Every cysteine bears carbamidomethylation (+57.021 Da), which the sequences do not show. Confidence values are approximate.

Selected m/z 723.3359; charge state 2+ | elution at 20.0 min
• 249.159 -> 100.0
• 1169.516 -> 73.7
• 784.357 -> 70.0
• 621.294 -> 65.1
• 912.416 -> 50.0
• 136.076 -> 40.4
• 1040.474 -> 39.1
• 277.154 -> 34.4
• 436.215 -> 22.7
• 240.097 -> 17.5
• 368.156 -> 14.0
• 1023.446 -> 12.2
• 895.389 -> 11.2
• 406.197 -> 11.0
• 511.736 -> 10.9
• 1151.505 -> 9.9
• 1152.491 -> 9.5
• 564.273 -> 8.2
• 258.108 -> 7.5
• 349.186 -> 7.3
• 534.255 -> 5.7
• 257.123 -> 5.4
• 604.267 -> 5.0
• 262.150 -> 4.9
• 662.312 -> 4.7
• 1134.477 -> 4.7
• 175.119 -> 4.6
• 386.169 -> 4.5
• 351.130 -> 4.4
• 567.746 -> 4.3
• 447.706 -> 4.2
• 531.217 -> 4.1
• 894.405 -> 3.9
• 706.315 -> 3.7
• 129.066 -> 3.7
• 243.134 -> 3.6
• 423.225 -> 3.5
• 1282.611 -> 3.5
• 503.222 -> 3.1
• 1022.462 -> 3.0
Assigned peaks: y1 175.119 | y2 262.150 | y3 349.186 | y4 436.215 | y5 564.273 | y6 621.294 | y7 784.357 | y8 912.416 | y9 1040.474 | y10 1169.516 | y11 1282.611 | b2 277.154 | b3 406.197 | b4 534.255 | b5 662.312 | y6-NH3 604.267 | y8-H2O 894.405 | y8-NH3 895.389 | y8-H2O++ 447.706 | y9-H2O 1022.462 | y9-NH3 1023.446 | y9-H2O++ 511.736 | y10-H2O 1151.505 | y10-NH3 1152.491 | a2 249.159 | internal EQ-H2O 240.097 | internal IE 243.134 | internal QQ 257.123 | internal EQ 258.108 | internal EQQ-H2O 368.156 | internal EQQ 386.169 | imm(Y) 136.076
Interpretation: YIEQQYGQSSSR
Match confidence: confident, 99%
Molecular formula: C61H92N18O23; Theoretical neutral mass: 1444.6583 Da; Precursor mass error: -0.7 ppm; Neutral mass: 1444.657 Da

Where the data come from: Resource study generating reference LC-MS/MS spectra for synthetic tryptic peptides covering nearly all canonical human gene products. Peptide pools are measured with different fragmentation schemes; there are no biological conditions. Conditions of this sample: run type: standard. Which fragmentation method? HCD. Source: synthetic peptides.